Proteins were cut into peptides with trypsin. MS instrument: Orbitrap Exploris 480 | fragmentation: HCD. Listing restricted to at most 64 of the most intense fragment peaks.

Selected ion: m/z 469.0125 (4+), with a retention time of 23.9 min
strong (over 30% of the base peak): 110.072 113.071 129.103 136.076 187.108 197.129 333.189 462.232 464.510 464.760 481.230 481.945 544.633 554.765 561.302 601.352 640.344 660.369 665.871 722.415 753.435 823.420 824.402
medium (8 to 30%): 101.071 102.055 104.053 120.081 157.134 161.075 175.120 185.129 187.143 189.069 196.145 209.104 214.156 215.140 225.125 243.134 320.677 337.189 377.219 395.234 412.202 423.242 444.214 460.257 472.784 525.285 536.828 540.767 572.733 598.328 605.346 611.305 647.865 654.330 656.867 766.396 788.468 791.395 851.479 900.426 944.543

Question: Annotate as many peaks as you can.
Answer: 175.12 y1+ | 333.19 y3+ | 462.23 y4+ | 561.30 y5+ | 660.37 y6+ | 788.47 y7+ | 472.78 y9++ | 536.83 y10++ | 601.35 y11++ | 665.87 y12++ | 722.42 y13++ | 481.95 y13+++ | 544.63 y15+++ | 656.87 b12++ | 225.13 b2-NH3+ | 412.20 b4-H2O+ | 525.29 b5-H2O+ | 654.33 b6-H2O+ | 598.33 b11-H2O++ | 647.87 b12-H2O++ | 101.07 a1+ | 214.16 a2+ | 464.51 parent-H2O++++ | 464.76 parent-NH3++++ | 161.08 internal-GM-CO | 189.07 internal-GM | 215.14 internal-LE-CO | 243.13 internal-LE | 102.06 Imm-E | 104.05 Imm-M

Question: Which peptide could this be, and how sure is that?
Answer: QLGMLEEKGVKVVEASR - confident, 99%

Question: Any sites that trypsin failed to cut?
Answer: 2, after K8 and K11.